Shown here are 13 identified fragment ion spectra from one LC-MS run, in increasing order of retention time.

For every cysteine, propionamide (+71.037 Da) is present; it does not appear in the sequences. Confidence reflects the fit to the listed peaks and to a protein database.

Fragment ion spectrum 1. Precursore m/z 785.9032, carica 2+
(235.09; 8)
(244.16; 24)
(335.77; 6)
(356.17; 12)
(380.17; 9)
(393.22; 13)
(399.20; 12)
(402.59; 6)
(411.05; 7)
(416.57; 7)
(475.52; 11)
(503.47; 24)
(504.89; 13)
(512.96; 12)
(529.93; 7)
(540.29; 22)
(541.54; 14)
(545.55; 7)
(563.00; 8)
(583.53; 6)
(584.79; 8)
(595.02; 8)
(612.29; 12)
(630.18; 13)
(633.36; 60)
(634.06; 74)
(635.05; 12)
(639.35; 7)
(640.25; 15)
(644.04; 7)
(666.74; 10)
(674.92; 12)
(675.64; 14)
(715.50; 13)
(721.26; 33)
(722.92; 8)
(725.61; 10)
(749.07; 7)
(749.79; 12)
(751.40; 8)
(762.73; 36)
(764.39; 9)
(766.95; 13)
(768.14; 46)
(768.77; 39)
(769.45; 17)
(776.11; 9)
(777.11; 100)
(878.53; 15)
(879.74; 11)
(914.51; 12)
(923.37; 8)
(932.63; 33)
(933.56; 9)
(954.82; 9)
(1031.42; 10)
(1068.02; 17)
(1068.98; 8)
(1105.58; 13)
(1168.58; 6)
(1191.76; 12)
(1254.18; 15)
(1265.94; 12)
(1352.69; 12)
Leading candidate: GFTPHVEQGDTVKR, near certain
Annotated peaks: 503.47 is y4 | 540.29 is b5 | 633.36 is y11++ | 639.35 is b6 | 675.64 is y6 | 768.77 is b7 | 777.11 is p-H2O++ | 878.53 is b8-H2O | 914.51 is y8-H2O | 932.63 is y8 | 933.56 is y8 isotope | 1168.58 is y10 | 1265.94 is y11

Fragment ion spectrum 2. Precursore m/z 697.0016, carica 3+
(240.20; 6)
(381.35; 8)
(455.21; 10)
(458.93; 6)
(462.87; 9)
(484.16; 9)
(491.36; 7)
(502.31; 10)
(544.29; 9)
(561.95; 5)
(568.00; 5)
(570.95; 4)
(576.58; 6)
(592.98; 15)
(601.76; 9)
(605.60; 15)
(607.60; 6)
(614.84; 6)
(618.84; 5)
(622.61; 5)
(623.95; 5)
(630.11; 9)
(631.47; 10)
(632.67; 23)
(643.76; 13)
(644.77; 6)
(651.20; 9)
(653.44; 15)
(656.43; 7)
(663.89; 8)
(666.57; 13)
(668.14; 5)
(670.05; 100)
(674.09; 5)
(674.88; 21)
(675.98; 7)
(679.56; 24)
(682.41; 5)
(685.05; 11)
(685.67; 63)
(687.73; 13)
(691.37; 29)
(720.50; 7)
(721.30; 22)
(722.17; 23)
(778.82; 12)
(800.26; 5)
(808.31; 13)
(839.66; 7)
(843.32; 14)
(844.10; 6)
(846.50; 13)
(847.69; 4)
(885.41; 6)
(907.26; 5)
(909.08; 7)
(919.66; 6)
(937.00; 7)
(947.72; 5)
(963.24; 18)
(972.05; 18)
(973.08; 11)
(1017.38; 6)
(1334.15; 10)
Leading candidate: QFKEDSGIM(+15.99)AGTSKPDYAK, near certain
Annotated peaks: 455.21 is y8++ | 484.16 is y9++ | 592.98 is y11++ or y5 | 605.60 is y17+++ | 630.11 is b5-H2O | 632.67 is b12-NH3++ or b12-H2O++ | 685.05 is b13++ | 721.30 is y6 or y14++ | 778.82 is y15++ | 808.31 is y7 | 843.32 is y16++ | 907.26 is y17++ | 972.05 is b18++ or y18-H2O++

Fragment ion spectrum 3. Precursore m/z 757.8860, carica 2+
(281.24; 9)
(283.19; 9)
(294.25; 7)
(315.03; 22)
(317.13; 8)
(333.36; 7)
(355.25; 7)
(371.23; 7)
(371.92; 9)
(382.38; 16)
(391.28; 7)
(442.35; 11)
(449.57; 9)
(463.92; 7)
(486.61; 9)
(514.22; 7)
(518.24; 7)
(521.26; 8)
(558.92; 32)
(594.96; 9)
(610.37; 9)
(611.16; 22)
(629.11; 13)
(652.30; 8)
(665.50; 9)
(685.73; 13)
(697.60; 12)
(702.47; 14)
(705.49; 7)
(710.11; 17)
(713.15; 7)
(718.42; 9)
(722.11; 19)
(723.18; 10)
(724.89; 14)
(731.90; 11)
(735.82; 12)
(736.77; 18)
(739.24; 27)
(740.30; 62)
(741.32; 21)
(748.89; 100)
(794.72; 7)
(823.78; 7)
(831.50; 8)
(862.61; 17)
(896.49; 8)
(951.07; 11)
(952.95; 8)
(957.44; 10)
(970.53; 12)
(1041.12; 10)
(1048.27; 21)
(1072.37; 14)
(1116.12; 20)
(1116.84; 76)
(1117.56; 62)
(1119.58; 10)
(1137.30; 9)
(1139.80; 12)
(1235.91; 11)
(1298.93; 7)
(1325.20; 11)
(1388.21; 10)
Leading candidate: ANGGVPGMEAINKEK, very likely
Annotated peaks: 283.19 is b4-NH3 | 371.23 is a5 | 382.38 is b5-NH3 | 518.24 is y4 | 558.92 is y10++ | 665.50 is y13++ | 702.47 is y6 | 748.89 is p-H2O++ | 831.50 is y7 | 1116.84 is y10

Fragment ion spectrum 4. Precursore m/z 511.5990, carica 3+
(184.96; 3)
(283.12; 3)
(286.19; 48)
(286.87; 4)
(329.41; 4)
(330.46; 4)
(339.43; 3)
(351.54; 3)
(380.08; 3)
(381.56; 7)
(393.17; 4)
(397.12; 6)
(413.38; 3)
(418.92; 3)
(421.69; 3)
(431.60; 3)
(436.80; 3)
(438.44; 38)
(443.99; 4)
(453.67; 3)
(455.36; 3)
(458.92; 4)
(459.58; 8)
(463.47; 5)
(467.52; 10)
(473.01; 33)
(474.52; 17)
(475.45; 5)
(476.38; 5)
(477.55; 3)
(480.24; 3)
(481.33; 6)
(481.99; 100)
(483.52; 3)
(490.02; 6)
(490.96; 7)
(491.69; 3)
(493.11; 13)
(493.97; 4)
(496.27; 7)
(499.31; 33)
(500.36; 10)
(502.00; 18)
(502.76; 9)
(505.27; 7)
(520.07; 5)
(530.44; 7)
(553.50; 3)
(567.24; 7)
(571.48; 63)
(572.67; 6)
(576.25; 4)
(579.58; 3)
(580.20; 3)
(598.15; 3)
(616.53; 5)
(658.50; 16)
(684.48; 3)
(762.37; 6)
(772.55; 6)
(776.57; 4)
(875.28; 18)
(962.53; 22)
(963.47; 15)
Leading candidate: SGHHIDDLSPSIVR, very likely
Annotated peaks: 286.19 is y5++ | 438.44 is b8++ | 443.99 is y8++ | 473.01 is b9-H2O++ | 474.52 is y4 | 475.45 is y4 isotope | 481.99 is b9++ | 530.44 is b10++ | 571.48 is y5 | 572.67 is y5 isotope | 658.50 is y6 | 762.37 is b7 | 962.53 is b9 | 963.47 is b9 isotope

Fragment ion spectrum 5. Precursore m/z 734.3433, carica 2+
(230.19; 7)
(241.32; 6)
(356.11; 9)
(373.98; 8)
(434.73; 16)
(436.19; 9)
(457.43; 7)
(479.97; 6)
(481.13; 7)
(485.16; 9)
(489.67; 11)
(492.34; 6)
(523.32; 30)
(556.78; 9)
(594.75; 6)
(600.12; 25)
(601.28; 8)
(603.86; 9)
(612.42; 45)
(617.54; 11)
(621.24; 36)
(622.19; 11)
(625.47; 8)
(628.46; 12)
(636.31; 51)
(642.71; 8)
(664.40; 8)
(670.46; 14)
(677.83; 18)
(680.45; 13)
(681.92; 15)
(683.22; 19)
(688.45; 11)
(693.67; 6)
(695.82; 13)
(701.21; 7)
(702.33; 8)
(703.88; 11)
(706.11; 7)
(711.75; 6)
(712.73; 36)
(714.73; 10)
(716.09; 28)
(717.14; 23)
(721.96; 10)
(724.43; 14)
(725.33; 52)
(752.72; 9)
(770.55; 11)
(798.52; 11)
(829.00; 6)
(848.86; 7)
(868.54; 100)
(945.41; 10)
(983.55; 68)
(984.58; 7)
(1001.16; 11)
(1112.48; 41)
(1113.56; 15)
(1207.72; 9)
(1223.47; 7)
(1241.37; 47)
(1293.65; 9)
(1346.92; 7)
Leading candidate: LIEEDPTM(+15.99)SFNR, near certain
Annotated peaks: 356.11 is b3 | 434.73 is y7++ | 436.19 is y3 | 457.43 is a4 | 485.16 is b4 | 492.34 is y8++ | 523.32 is y4 | 556.78 is y9++ | 600.12 is b5 | 601.28 is b5 isotope | 612.42 is y10-H2O++ | 621.24 is y10++ | 670.46 is y5 | 677.83 is y11++ | 725.33 is p-H2O++ | 798.52 is b7 | 868.54 is y7 | 945.41 is b8 | 983.55 is y8 | 984.58 is y8 isotope | 1112.48 is y9 | 1113.56 is y9 isotope | 1223.47 is y10-H2O | 1241.37 is y10 | 1293.65 is b11

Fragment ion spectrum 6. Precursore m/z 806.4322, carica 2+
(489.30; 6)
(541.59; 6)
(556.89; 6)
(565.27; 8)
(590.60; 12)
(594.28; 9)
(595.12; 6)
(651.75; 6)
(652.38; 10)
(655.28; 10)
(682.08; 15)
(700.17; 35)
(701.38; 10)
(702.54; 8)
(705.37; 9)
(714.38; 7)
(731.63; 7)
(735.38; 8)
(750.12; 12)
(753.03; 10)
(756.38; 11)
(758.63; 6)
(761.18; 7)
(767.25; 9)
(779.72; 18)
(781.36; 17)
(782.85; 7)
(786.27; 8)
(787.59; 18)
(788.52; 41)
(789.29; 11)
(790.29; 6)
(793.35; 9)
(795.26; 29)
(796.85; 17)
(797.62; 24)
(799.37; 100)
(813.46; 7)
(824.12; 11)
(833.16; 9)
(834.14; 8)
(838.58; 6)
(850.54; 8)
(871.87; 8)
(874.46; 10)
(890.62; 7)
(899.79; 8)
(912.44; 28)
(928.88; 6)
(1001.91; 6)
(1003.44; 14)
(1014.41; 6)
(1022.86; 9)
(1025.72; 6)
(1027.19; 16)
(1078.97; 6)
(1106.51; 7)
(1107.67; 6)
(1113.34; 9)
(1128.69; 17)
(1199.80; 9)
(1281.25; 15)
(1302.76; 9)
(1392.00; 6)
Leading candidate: ALLDATDIPNEQLAK, near certain
Annotated peaks: 700.17 is b7 | 714.38 is y13++ | 781.36 is y7-H2O | 795.26 is b8-H2O | 797.62 is p-H2O++ | 799.37 is y7 | 813.46 is b8 | 912.44 is y8 | 1027.19 is y9 | 1128.69 is y10

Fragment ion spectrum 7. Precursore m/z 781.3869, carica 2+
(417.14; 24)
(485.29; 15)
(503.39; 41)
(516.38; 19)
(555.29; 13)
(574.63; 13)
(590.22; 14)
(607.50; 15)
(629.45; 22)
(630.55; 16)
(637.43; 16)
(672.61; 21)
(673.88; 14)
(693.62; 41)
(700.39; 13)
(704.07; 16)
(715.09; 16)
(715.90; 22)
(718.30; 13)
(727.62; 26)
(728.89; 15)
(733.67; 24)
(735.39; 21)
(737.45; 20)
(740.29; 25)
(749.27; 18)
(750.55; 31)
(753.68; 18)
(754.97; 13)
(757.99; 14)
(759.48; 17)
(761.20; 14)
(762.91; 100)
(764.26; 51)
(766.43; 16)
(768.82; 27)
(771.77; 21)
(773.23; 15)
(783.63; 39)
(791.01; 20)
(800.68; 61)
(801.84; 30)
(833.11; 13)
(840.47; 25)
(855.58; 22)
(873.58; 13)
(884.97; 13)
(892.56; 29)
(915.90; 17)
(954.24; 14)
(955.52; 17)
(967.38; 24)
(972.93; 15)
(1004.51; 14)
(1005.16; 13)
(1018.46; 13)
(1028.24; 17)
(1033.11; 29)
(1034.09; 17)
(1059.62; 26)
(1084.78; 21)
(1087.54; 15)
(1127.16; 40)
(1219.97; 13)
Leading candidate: SGMGGLSVEDLVQNR, near certain
Annotated peaks: 417.14 is y3 | 485.29 is b6-H2O | 503.39 is b6 | 516.38 is y4 | 590.22 is b7 | 629.45 is y5 | 873.58 is y7 | 1059.62 is y9

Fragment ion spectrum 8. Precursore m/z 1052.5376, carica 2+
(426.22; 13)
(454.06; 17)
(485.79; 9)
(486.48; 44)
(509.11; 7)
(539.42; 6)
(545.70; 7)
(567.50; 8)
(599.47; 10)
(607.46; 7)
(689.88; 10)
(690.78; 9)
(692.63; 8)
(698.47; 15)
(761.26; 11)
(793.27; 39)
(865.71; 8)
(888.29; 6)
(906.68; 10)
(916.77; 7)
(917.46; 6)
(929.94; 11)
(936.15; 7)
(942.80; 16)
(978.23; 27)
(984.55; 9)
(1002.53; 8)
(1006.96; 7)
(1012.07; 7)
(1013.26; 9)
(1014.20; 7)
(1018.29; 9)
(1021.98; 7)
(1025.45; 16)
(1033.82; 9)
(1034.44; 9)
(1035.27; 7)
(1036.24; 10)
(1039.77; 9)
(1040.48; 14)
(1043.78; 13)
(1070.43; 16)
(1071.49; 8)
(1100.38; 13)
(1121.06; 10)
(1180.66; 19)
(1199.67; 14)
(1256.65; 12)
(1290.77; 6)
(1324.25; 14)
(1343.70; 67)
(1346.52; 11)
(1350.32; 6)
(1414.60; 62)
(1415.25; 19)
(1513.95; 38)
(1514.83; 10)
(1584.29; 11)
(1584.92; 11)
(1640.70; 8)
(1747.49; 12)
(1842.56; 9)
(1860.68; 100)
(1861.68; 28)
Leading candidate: YGDALAVASSADKTFSYIPK, near certain
Annotated peaks: 607.46 is y5 | 761.26 is b8 | 793.27 is y15++ or b16++ | 917.46 is b10-H2O | 942.80 is y18++ | 1043.78 is p-H2O++ | 1256.65 is y11 | 1343.70 is y12 | 1414.60 is y13 | 1513.95 is y14 | 1514.83 is y14 isotope | 1584.92 is y15 | 1860.68 is b18 | 1861.68 is b18 isotope

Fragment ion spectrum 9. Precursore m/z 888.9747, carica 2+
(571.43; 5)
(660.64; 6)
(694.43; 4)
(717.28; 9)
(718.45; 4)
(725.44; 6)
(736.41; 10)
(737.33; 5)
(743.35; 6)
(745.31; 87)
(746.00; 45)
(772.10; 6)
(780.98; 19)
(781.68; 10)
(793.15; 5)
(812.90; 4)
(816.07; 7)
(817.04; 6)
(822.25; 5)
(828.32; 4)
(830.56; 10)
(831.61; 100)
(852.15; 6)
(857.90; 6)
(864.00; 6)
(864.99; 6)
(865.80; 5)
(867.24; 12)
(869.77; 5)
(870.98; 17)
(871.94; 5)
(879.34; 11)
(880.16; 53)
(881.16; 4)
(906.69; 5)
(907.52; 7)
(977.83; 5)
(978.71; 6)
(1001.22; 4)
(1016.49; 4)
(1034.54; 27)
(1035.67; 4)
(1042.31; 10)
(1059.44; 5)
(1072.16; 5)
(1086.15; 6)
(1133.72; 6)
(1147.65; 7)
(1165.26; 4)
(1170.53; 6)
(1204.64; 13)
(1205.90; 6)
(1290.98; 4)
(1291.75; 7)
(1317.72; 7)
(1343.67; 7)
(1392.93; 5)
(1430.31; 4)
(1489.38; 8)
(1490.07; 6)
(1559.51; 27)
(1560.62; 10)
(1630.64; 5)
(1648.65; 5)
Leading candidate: DTAPTSGLGFIKELEAK, near certain
Annotated peaks: 717.28 is y6 | 718.45 is y6 isotope | 725.44 is b8-H2O | 736.41 is y14-H2O++ | 743.35 is b8 | 745.31 is y14++ | 780.98 is y15++ | 830.56 is y7 | 831.61 is y16++ | 880.16 is p-H2O++ | 1016.49 is y9-H2O | 1034.54 is y9 | 1035.67 is y9 isotope | 1042.31 is b11-H2O | 1147.65 is y10 | 1170.53 is b12-H2O | 1204.64 is y11 | 1291.75 is y12 | 1317.72 is b13 | 1559.51 is b15 | 1630.64 is b16

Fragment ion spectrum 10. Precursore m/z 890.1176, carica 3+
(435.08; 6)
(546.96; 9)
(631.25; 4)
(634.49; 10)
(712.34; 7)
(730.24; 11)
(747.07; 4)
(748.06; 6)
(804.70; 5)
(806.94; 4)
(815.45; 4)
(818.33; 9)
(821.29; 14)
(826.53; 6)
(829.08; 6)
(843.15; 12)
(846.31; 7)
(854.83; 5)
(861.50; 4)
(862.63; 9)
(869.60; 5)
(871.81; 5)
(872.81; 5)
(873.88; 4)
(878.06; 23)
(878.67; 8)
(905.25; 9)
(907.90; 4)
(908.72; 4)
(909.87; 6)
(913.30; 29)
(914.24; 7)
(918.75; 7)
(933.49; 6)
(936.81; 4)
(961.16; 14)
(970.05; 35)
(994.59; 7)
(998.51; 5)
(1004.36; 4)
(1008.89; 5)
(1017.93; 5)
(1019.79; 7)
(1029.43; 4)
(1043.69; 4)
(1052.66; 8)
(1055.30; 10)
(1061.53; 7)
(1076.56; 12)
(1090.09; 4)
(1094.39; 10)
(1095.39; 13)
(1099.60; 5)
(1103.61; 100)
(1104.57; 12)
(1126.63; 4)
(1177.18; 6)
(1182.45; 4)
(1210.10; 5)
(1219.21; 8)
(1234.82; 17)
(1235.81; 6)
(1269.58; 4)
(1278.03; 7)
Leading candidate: ISDFPAVLAINKAM(+15.99)M(+15.99)EGTLSSLDGR, near certain
Annotated peaks: 546.96 is y5 | 631.25 is b6 | 730.24 is b7 | 818.33 is b15++ | 821.29 is y15++ | 843.15 is b8 | 878.06 is y16++ | 905.25 is y9 | 913.30 is y17++ | 970.05 is y18++ | 1017.93 is b19++ | 1055.30 is y20++ | 1061.53 is b20++ | 1094.39 is y21-H2O++ | 1103.61 is y21++ | 1219.21 is b23++ | 1234.82 is y23++ | 1269.58 is b12 | 1278.03 is y24++

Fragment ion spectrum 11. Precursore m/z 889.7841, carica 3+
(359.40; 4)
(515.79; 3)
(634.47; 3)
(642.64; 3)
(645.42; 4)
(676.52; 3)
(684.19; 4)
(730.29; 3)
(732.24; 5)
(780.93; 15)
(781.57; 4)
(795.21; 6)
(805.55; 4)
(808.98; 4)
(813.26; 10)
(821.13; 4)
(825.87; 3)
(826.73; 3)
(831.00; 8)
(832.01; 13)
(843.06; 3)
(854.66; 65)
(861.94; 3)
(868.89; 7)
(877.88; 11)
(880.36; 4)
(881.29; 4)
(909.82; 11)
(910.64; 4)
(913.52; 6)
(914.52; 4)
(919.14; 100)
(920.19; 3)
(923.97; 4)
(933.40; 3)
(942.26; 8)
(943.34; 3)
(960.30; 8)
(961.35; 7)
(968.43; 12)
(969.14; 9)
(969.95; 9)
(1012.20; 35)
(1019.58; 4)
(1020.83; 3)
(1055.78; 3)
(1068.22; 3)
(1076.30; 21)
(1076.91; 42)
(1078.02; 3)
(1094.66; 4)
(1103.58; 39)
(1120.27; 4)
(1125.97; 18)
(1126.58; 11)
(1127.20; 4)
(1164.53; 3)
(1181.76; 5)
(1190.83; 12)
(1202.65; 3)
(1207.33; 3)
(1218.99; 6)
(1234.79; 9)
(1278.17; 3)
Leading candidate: SSIEVESVEFPEDVTQADFVAKLK, very likely
Annotated peaks: 645.42 is b6 | 780.93 is y14++ | 813.26 is b8-H2O | 832.01 is y22+++ | 854.66 is y15++ | 919.14 is y16++ | 960.30 is b9 or y17-NH3++ | 968.43 is y17++ | 1012.20 is y18++ | 1019.58 is y9 | 1076.91 is y19++ | 1103.58 is y10-NH3 | 1125.97 is y20++ | 1190.83 is y21++ | 1202.65 is y11-NH3

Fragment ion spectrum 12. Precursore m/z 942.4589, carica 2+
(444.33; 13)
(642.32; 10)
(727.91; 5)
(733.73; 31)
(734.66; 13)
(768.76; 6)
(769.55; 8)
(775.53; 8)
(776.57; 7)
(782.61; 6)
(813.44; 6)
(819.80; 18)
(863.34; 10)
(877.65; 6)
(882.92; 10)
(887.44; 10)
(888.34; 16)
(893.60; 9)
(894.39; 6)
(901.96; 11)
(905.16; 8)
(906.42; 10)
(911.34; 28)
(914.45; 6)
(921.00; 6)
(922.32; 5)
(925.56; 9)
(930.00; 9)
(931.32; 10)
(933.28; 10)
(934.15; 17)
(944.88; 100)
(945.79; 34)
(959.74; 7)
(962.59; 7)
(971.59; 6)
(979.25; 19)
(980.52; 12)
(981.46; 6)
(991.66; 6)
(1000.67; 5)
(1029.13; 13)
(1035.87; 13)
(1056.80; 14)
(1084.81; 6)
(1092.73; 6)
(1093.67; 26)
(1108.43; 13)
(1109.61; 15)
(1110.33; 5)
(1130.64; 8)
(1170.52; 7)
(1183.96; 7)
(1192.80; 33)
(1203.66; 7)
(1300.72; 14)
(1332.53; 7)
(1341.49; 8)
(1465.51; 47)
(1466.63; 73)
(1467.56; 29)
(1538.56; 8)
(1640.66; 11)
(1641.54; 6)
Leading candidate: FVTAPFLEGFEDESAPK, near certain
Annotated peaks: 733.73 is y13++ | 768.76 is y14++ | 819.80 is y15++ | 887.44 is b8-H2O | 905.16 is b8 or y8-NH3 | 922.32 is y8 | 933.28 is p-H2O++ | 962.59 is b9 | 979.25 is y9 | 1108.43 is y10 | 1109.61 is b10 | 1203.66 is y11-H2O | 1465.51 is y13 | 1640.66 is b15 | 1641.54 is b15 isotope

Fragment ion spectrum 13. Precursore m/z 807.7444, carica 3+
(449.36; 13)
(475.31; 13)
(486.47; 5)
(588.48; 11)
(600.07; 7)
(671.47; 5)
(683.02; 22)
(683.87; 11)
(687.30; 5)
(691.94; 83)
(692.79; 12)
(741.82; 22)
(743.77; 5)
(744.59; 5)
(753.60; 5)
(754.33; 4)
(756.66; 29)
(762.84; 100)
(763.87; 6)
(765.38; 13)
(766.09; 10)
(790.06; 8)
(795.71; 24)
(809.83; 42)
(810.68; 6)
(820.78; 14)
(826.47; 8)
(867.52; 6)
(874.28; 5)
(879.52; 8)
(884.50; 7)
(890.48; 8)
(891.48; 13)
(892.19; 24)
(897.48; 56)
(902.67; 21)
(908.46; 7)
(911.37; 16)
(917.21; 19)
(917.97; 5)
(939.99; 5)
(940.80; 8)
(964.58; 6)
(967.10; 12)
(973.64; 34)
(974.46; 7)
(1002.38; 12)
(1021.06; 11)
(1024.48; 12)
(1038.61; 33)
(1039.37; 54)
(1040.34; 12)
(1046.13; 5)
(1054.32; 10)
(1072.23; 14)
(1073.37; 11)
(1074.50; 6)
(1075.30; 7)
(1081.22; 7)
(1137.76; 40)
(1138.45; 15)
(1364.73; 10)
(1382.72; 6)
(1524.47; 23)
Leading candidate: ELLDEYEFPGDDTPIVIGSALK, very likely
Annotated peaks: 449.36 is y9++ | 475.31 is y5 | 588.48 is y6 | 600.07 is b5 | 683.02 is y14-H2O++ | 687.30 is y7 | 691.94 is y14++ | 762.84 is b13++ | 765.38 is y15++ | 874.28 is b7-H2O | 879.52 is y9-H2O | 892.19 is b7 | 897.48 is y9 | 908.46 is b16-H2O++ | 911.37 is y17++ | 917.21 is b16++ | 967.10 is y18-H2O++ | 973.64 is b17++ | 1002.38 is b18++ | 1024.48 is y19-H2O++ | 1039.37 is b8 | 1040.34 is b8 isotope | 1046.13 is b19++ | 1137.76 is b21++ or y21-H2O++ | 1382.72 is y14 | 1524.47 is b13

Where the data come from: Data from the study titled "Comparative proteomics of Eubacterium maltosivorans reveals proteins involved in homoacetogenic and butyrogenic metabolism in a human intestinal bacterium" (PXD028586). The sample is from Eubacterium maltosivorans. Sample details: material: cells; time: late exponential phase. Proteolysis: trypsin. Measured on LTQ Orbitrap (CID). Expect fragment mass errors of up to 0.5 m/z.